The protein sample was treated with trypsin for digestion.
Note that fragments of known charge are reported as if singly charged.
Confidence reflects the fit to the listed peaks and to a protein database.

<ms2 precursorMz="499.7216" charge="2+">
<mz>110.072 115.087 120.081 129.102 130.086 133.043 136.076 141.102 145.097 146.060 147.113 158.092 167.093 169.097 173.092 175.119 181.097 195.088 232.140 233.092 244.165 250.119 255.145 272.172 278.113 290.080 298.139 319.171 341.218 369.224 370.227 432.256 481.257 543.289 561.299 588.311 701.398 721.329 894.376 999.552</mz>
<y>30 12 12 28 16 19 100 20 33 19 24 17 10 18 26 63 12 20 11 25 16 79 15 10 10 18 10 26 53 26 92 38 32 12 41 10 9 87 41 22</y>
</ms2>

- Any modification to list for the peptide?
  Yes, list carbamidomethylation on C3.

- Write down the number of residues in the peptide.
  Peptide length = 8 residues.

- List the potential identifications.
  NYC(+57.02)ELSGR
Conf.: very strong

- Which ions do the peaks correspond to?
  175.119 y1; 232.140 y2; 319.171 y3; 432.256 y4; 561.299 y5; 721.329 y6; 278.113 b2; 158.092 y1-NH3; 543.289 y5-H2O; 250.119 a2; 290.080 int C(+57.02)E; 133.043 imm(C(cam)); 136.076 imm(Y)

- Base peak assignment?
  The peak at m/z 136.076 is imm(Y): the immonium ion of tyrosine.

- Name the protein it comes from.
  Transcription initiation factor TFIID subunit 8 (LOC126910789, A0A2H1VJ30, Spodoptera frugiperda), residues 60 to 67.

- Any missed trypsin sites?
  None.